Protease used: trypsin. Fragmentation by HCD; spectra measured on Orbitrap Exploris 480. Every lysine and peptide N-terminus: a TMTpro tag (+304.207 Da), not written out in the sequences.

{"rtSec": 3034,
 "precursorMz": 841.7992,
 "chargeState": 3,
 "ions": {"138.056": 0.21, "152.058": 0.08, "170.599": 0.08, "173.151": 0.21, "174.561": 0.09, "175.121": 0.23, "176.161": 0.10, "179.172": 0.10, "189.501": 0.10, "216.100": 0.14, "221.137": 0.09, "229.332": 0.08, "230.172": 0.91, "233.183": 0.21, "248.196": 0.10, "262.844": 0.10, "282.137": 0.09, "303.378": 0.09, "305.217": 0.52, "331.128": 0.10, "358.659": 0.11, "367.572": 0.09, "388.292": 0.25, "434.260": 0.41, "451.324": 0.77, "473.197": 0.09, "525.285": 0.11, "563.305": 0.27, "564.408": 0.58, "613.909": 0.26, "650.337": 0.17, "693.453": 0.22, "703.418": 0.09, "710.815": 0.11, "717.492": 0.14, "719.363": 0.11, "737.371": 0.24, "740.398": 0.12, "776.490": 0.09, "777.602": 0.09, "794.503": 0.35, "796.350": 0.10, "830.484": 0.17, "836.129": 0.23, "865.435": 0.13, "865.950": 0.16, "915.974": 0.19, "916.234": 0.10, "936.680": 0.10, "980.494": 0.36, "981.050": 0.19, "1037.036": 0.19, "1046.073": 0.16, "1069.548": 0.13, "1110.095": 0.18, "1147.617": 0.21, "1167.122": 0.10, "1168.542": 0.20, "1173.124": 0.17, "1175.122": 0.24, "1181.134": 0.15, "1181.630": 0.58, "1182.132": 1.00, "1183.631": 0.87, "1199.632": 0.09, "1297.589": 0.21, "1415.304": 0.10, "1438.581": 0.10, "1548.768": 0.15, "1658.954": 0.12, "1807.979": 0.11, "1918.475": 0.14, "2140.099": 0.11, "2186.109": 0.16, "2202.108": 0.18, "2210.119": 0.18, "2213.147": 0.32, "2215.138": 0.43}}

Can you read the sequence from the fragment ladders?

For the precursor at m/z 841.7992 in charge state 3+, the neutral mass is 2522.376 Da.

In the y series, reading runs from the C-terminus and begins at water plus a proton (19.018):
y1 451.324: +432.306 = K(+304.21)
y2 564.408: +113.084 = L/I
y3 693.453: +129.045 = E
y4 794.503: +101.050 = T
y(n) 1658.954: +864.451 = residues left unassigned
Interval from the last y ion to the full peptide (MH+): 864.43 = residues left unassigned

b ladder from the N-terminus, baseline proton = 1.007:
b1 434.260: +433.253 = E with the terminal +304.21
b2 563.305: +129.045 = E
b3 650.337: +87.032 = S
b4 737.371: +87.034 = S
b5 865.435: +128.064 = Q
b(n) 1168.542: +303.107 = residues left unassigned
b(n) 1297.589: +129.047 = E

The complement of y 794.503 lies 432.30 from b 1297.589: K(+304.21)

Partial sequence: EESSQ{303.107}EKTELK. L is written for L/I.

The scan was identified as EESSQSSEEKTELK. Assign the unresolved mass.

Gap 303.107 -> SSE (303.107)
Whole peptide: calculated 2522.353 Da, measured 2522.376.

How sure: very high, 99%
Identified fragments:
451.324	y1
564.408	y2
693.453	y3
794.503	y4
613.909	y5^2+
1658.954	y9
981.050	y12^2+
434.260	b1
563.305	b2
650.337	b3
737.371	b4
865.435	b5
1168.542	b8
1297.589	b9
915.974	b11^2+
980.494	b12^2+
1037.036	b13^2+
776.490	y4-H2O
719.363	b4-H2O
836.129	parent-NH3^3+
305.217	whole tag